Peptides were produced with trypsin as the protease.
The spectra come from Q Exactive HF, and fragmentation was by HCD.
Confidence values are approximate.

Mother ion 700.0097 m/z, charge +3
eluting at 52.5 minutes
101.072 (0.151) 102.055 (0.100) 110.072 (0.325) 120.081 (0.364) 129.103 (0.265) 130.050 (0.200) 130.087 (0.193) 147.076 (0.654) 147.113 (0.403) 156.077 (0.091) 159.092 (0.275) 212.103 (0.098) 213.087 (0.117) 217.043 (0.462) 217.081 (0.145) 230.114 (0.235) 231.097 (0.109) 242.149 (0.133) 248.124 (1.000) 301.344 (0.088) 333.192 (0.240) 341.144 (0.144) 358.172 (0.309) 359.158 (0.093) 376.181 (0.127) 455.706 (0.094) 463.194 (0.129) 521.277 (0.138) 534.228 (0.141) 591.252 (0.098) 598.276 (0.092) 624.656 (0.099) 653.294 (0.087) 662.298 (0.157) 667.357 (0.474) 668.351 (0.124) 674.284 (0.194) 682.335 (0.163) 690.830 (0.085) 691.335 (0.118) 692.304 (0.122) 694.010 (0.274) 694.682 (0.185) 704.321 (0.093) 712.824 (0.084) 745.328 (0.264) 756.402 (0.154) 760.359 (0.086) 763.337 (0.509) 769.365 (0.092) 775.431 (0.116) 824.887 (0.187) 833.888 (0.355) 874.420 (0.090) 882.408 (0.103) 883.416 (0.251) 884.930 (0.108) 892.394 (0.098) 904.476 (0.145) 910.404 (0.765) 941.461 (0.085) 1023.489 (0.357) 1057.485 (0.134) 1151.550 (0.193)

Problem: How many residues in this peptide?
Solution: Its length is 18 residues.

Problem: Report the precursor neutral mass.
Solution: (m/z − 1.00728) × 3 = 2097.007 Da.

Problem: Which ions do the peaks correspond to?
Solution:
y1	147.113
y2	333.192
y6	775.431
y7	904.476
y8 2+	521.277
y15 2+	884.930
y16 2+	941.461
b2	217.081
b10	1057.485
b12 2+	662.298
b13 2+	712.824
b14 2+	769.365
b15 2+	833.888
b16 2+	883.416
y1-H2O	129.103
y1-NH3	130.087
b12-H2O 2+	653.294
b14-H2O 2+	760.359
b15-H2O 2+	824.887
b16-H2O 2+	874.420
a1	102.055
precursor-H2O 3+	694.010
Imm-Q	101.072
Imm-H	110.072
Imm-W	159.092

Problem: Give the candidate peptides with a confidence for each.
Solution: ESLGQREGAEHETLEVWK
Probability: 0.99

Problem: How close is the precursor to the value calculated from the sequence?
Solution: Error in ppm: -2.6 (calculated m/z 700.0115).

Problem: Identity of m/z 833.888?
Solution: Assignment for m/z 833.888: b15 2+, i.e. the first 15 residues (ESLGQREGAEHETLE), charge 2+.